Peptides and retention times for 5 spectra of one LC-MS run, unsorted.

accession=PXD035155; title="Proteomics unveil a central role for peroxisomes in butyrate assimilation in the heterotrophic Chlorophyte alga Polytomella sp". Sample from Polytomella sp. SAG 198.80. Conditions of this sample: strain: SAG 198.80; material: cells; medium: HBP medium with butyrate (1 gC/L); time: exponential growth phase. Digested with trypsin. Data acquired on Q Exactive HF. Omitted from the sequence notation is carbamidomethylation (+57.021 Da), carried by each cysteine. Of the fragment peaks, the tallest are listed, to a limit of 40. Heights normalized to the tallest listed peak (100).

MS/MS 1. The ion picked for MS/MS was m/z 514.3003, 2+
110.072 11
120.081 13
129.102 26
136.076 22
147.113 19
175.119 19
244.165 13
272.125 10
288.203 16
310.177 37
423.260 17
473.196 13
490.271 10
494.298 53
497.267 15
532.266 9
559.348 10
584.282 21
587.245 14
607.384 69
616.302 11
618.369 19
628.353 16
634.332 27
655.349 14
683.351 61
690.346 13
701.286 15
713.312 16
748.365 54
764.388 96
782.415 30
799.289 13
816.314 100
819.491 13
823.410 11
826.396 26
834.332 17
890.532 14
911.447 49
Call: HAFLDVVVK
Assignment confidence: 0.99
Ions assigned: immonium H = 110.072 | immonium F = 120.081 | y1-H2O = 129.102 | y1 = 147.113 | y5 = 559.348 | b5 = 584.282 | b6 = 683.351 | b7 = 782.415 | y7 = 819.491 | y8 = 890.532
tR = 25.1 min

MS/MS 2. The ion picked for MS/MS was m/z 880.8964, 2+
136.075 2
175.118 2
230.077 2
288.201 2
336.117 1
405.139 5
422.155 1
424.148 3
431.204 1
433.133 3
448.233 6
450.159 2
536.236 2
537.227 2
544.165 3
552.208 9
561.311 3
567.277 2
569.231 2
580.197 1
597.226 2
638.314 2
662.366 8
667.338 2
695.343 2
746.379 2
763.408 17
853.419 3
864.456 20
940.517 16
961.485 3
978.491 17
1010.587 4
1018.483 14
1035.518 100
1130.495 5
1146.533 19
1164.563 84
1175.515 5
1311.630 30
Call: YGDNFEGNTTTLCIR
Assignment confidence: 0.99
Ions assigned: immonium Y = 136.075 | y1 = 175.118 | internal DN = 230.077 | y2 = 288.201 | b3 = 336.117 | y3-NH3 = 431.204 | b4-NH3 = 433.133 | y3 = 448.233 | b4 = 450.159 | y4 = 561.311 | a5 = 569.231 | b5-NH3 = 580.197 | b5 = 597.226 | y5 = 662.366 | y6-NH3 = 746.379 | y6 = 763.408 | y7 = 864.456 | y8 = 978.491 | y9-NH3 = 1018.483 | y9 = 1035.518 | y10 = 1164.563 | y11 = 1311.630
tR = 27.2 min

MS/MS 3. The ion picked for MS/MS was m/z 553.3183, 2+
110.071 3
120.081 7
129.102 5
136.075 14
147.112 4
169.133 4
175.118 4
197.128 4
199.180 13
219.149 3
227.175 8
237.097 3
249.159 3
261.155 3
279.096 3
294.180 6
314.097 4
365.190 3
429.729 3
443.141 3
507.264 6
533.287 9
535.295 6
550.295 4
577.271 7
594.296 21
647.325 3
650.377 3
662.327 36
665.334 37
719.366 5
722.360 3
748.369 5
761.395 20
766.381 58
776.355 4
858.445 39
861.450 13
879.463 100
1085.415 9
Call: LILTASGGAFR
Assignment confidence: 0.99
Ions assigned: immonium F = 120.081 | y1 = 175.118 | a2 = 199.180 | b2 = 227.175 | y5 = 507.264 | y6-NH3 = 577.271 | y6 = 594.296 | y7-H2O = 647.325 | y7 = 665.334 | y8-H2O = 748.369 | y8 = 766.381 | y9-H2O = 861.450 | y9 = 879.463
tR = 28.0 min

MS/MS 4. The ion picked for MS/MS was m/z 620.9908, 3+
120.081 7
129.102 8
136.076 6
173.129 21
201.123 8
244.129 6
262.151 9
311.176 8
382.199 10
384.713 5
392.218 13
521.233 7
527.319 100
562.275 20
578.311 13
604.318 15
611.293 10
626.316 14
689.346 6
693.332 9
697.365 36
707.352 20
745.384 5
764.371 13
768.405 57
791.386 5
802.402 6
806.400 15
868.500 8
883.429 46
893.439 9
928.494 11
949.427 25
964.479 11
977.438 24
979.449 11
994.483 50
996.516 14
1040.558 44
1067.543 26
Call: KLGANHFVTWESVTSGK
Assignment confidence: 0.99
Ions assigned: immonium F = 120.081 | y1-H2O = 129.102 | b6++ = 311.176 | b7++ = 384.713 | y4 = 392.218 | y6 = 578.311 | b6-NH3 = 604.318 | y12++ = 689.346 | y7 = 707.352 | b7 = 768.405 | y8 = 893.439 | y9 = 994.483
tR = 23.7 min

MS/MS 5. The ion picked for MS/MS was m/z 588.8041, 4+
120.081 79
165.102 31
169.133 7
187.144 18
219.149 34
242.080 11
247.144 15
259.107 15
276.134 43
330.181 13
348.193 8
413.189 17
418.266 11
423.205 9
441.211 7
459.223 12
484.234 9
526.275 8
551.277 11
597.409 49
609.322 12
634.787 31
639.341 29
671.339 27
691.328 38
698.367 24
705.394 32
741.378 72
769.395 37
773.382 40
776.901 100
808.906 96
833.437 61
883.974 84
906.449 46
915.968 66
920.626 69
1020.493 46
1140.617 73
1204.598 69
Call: FQFVTLAGFHALNHGM(+15.99)FSLAK
Assignment confidence: 0.99
Ions assigned: immonium F = 120.081 | internal FV-CO = 219.149 | internal FV = 247.144 | b2-NH3 = 259.107 | b2 = 276.134 | internal FVT-H2O = 330.181 | internal FVT = 348.193 | internal AGFH = 413.189 | y4 = 418.266 | b3 = 423.205 | y12-CH4SO++ = 639.341 | y12++ = 671.339 | y7-CH4SO = 705.394 | y7 = 769.395 | y14++ = 773.382 | y15-CH4SO++ = 776.901 | y15++ = 808.906 | y17-CH4SO++ = 883.974 | y8 = 906.449 | y17++ = 915.968 | y9 = 1020.493 | y11-CH4SO = 1140.617
tR = 46.4 min